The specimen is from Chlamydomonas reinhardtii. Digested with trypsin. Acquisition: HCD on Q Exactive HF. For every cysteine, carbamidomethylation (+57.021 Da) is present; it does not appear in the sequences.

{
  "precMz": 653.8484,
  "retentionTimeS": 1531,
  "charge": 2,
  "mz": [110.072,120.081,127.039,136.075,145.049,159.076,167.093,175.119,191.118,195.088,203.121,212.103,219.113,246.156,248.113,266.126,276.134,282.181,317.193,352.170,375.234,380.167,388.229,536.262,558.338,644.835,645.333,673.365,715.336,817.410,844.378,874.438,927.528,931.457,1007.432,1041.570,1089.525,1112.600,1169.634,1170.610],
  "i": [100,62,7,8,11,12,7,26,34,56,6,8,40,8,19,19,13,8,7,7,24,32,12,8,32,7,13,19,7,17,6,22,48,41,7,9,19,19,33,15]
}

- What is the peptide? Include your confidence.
  HGANPQVLDVTR - 99%

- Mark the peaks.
  175.119 -> y1, 375.234 -> y3, 927.528 -> y8, 1041.570 -> y9, 1112.600 -> y10, 1169.634 -> y11, 195.088 -> b2, 266.126 -> b3, 380.167 -> b4, 248.113 -> b3-H2O, 167.093 -> a2, 352.170 -> a4, 644.835 -> precursor-H2O^2+, 645.333 -> precursor-NH3^2+, 212.103 -> internal NP, 110.072 -> imm H